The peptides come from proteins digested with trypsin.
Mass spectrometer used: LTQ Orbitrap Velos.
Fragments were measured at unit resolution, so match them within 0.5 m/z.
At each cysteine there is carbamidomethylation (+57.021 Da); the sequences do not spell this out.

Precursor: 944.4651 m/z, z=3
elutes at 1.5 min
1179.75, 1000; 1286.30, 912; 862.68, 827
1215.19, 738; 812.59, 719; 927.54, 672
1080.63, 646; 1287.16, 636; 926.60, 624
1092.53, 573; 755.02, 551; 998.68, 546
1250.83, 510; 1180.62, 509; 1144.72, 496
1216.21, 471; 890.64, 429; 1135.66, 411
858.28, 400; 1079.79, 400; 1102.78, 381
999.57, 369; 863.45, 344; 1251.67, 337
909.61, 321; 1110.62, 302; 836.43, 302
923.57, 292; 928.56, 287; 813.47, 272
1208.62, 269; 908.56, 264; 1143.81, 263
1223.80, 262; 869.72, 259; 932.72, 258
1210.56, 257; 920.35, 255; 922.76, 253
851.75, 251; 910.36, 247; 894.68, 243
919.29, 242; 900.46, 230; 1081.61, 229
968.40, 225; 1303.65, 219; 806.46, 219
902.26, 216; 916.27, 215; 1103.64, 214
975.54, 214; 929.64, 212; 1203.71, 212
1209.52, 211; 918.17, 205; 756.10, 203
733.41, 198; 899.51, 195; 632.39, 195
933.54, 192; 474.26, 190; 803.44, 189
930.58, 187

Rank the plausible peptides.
{"FIAAAAQYTDGVDPWHILETGGTEIR": "99%"}

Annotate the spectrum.
474.26 -> b5; 632.39 -> y6; 733.41 -> y7; 755.02 -> y13^2; 812.59 -> y14^2; 836.43 -> b8; 890.64 -> y16^2; 975.54 -> y9; 998.68 -> y18^2; 1079.79 -> y19^2; 1179.75 -> y21^2; 1215.19 -> y22^2; 1250.83 -> y23^2; 1286.30 -> y24^2

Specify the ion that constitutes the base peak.
m/z 1179.75 is labelled y21^2, which refers to the last 21 residues (AQYTDGVDPWHILETGGTEIR), charge 2+.

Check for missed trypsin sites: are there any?
It has none.

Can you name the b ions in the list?
b5 and b8.

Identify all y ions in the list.
y6, y7, y9, y13, y14, y16, y18, y19, y21, y22, y23 and y24.